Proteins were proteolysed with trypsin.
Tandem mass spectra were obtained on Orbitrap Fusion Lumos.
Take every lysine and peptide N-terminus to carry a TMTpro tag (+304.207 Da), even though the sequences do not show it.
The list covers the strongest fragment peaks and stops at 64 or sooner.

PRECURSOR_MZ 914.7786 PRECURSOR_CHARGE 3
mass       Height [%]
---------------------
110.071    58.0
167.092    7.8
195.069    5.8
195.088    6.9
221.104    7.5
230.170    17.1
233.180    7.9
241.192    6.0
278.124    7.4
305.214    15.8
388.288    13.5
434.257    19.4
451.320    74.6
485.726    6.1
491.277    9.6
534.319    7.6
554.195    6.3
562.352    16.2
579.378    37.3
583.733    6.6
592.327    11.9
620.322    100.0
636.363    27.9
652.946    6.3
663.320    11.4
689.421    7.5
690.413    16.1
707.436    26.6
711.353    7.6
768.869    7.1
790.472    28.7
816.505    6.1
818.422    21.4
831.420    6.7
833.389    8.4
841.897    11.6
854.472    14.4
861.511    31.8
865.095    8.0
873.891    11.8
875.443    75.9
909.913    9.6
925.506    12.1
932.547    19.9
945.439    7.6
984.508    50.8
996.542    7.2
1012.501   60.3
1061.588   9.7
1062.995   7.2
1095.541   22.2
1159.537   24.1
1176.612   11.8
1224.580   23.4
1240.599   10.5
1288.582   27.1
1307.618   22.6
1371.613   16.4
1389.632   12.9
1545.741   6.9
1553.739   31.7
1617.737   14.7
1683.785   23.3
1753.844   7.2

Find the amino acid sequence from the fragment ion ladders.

The precursor is at m/z 914.7786, its charge is 3+, and its neutral mass is 2741.314 Da.

y series, C-terminal end first, starting from the mass of water plus a proton (19.018):
y1 451.320: +432.302 = K(+304.21)
y2 579.378: +128.058 = Q
y3 707.436: +128.058 = Q
y4 854.472: +147.036 = M(+15.99)
y5 925.506: +71.034 = A
y6 996.542: +71.036 = A
Step from the last y ion to MH+: 1745.78 = a stretch of undetermined residues

b ladder (N-terminus first), start = proton (1.007):
b1 434.257: +433.250 = E with the terminal +304.21
b2 491.277: +57.020 = G
b3 620.322: +129.045 = E
b5 818.422: +198.100 = a gap that may be P + T (this step gives no order)
b6 875.443: +57.021 = G
b7 1012.501: +137.058 = H
b8 1159.537: +147.036 = M(+15.99)
b9 1288.582: +129.045 = E
b10 1389.632: +101.050 = T
b12 1617.737: +228.105 = a gap that may be D + L/I, or E + V, or M + P, or N + N (this step gives no order)

Across the two ladders, b 1617.737 to the complement of y 996.542: 129.05 = E

Putting the steps together: EGE(198.100 Da)GHM[+15.9949]ET(228.105 Da)EAAM[+15.9949]QQK. This is not a full sequence.

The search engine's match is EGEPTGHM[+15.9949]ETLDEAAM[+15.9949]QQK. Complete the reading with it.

PT weighs 198.100, for the gap of 198.100.
LD weighs 228.111, for the gap of 228.105.
Its calculated mass is 2741.313 Da, and the precursor gives 2741.314.

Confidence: confident
Peak labels:
451.320: y1+
579.378: y2+
707.436: y3+
854.472: y4+
925.506: y5+
996.542: y6+
434.257: b1+
491.277: b2+
620.322: b3+
818.422: b5+
875.443: b6+
1012.501: b7+
1159.537: b8+
1288.582: b9+
1389.632: b10+
1617.737: b12+
873.891: b13++
562.352: y2-NH3+
690.413: y3-NH3+
790.472: y4-CH4SO+
861.511: y5-CH4SO+
932.547: y6-CH4SO+
1061.588: y7-CH4SO+
1176.612: y8-CH4SO+
1095.541: b8-CH4SO+
1224.580: b9-CH4SO+
1371.613: b10-H2O+
1553.739: b12-CH4SO+
592.327: a3+
984.508: a7+
167.092: int GH-CO
195.088: int GH
110.071: imm H
305.214: whole tag